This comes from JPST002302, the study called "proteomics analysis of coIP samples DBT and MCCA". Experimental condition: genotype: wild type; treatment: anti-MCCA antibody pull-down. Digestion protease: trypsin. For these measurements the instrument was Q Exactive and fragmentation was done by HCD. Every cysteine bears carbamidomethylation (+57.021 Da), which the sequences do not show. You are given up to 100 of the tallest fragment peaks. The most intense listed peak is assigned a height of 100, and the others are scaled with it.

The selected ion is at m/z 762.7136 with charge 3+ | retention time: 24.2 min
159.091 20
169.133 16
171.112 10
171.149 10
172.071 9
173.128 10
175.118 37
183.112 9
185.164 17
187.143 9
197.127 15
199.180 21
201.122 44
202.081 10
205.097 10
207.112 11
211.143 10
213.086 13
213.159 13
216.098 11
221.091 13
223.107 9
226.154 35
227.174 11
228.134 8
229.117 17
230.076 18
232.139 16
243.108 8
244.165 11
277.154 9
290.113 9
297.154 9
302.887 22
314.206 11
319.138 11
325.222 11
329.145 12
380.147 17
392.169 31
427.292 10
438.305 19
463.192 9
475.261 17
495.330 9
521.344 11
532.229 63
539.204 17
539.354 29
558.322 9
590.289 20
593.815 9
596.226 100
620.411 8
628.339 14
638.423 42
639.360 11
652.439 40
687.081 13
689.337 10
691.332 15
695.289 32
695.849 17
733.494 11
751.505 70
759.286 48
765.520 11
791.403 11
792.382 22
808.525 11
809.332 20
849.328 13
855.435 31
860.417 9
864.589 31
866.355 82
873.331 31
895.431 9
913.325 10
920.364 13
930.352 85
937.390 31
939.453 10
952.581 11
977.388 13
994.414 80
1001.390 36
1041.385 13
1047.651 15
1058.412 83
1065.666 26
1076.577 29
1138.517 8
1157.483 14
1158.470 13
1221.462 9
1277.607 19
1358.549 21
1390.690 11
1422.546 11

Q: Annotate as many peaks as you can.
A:
- 175.118: y_1 +R
- 232.139: y_2 +G
- 392.169: y_3 +C
- 539.204: y_4 +M(+15.99)
- 596.226: y_5 +G
- 759.286: y_6 +Y
- 380.147: y_6²⁺
- 873.331: y_7 +N
- 930.352: y_8 +G
- 1001.390: y_9 +A
- 1058.412: y_10 +G
- 1221.462: y_11 +Y
- 1422.546: y_14 +GGS
- 197.127: b_2 +VP
- 325.222: b_3 +K
- 438.305: b_4 +I
- 539.354: b_5 +T
- 638.423: b_6 +V
- 751.505: b_7 +I
- 864.589: b_8 +I
- 1065.666: b_11 +GGS
- 532.229: y_5-CH4SO
- 695.289: y_6-CH4SO
- 809.332: y_7-CH4SO
- 866.355: y_8-CH4SO
- 913.325: y_8-NH3
- 937.390: y_9-CH4SO
- 994.414: y_10-CH4SO
- 1041.385: y_10-NH3
- 1358.549: y_14-CH4SO
- 211.143: b_4-NH3²⁺
- 521.344: b_5-H2O
- 620.411: b_6-H2O
- 733.494: b_7-H2O
- 1047.651: b_11-H2O
- 169.133: a_2
- 171.112: internal-IG
- 172.071: internal-GN
- 173.128: internal-TV-CO
- 183.112: internal-TV-H2O
- 185.164: internal-VI-CO
- 199.180: internal-II-CO
- 201.122: internal-TV
- 202.081: internal-GGS
- 213.159: internal-VI
- 221.091: internal-YG
- 226.154: internal-PK
- 227.174: internal-II
- 228.134: internal-IGG
- 243.108: internal-AGN
- 314.206: internal-ITV
- 427.292: internal-ITVI
- 652.439: internal-PKITVI

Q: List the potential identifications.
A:
1. VPKITVIIGGSYGAGNYGM(+15.99)CGR: secure

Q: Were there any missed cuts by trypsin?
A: 1 missed: after K3.

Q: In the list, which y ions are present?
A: y1, y2, y3, y4, y5, y6, y7, y8, y9, y10, y11 and y14.

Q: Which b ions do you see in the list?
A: b2, b3, b4, b5, b6, b7, b8 and b11.